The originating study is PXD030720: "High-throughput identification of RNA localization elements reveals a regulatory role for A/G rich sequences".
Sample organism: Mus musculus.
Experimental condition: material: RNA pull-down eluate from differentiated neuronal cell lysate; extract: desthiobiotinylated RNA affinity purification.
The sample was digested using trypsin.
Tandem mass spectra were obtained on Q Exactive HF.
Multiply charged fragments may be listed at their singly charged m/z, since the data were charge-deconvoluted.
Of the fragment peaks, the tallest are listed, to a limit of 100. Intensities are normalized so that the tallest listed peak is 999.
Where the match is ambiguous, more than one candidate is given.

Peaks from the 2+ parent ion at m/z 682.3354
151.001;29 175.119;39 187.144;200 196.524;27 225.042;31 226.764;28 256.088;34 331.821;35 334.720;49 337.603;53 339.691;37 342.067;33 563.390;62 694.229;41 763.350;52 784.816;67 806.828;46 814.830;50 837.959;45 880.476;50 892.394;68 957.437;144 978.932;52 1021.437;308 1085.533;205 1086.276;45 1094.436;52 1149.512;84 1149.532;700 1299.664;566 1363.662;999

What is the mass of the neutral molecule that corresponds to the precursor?
Result 1362.656 Da; calc: (m/z − 1.00728) × 2.

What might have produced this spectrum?
TLKEENM(ox)QQAR - 0.99

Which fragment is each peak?
175.119 y1, 187.144 a2, 763.350 y6, 892.394 y7, 957.437 y8-64, 1021.437 y8, 1085.533 y9-64, 1149.532 y9, 1363.662 p